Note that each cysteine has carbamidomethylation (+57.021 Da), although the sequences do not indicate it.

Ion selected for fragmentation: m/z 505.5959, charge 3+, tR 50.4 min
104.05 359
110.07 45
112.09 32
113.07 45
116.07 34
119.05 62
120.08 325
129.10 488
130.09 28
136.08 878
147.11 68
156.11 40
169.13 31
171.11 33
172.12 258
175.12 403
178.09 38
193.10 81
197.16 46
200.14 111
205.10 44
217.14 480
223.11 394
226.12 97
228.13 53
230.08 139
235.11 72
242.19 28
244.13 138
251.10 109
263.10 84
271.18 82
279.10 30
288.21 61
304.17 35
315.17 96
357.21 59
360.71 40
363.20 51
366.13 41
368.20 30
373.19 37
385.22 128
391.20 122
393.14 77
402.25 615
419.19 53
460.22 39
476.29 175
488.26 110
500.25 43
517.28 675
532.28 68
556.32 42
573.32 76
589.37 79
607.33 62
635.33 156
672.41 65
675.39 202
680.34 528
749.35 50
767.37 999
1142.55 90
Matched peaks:
- y1, 175.12
- y2, 288.21
- y3, 402.25
- y4, 517.28
- y5, 680.34
- y6, 767.37
- y9, 1142.55
- b4, 488.26
- b5, 635.33
- y2-NH3, 271.18
- y3-NH3, 385.22
- y4-NH3, 500.25
- y6-H2O, 749.35
- a2, 217.14
- a5, 607.33
- int(NI-CO), 200.14
- int(SY-CO), 223.11
- int(NI), 228.13
- int(DN), 230.08
- int(DF-CO), 235.11
- int(IK), 242.19
- int(KD), 244.13
- int(SY), 251.10
- int(DF), 263.10
- int(YD), 279.10
- int(IKD), 357.21
- int(SYD), 366.13
- int(KDF), 391.20
- int(YDN), 393.14
- immonium M, 104.05
- immonium R-NH3, 112.09
- immonium F, 120.08
- immonium Y, 136.08
Possible identities:
  MIKDFISYDNIR: 99%
PTMs: none
Molecular formula: C68H107N17O20S
Theoretical neutral mass: 1513.7599 Da
Bonds covered: 9 of 11
Order not fixed by the main ion series: M1-K3

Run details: Sample conditions: material: cell pellet. Proteolytic enzyme: trypsin. Recorded on Q Exactive.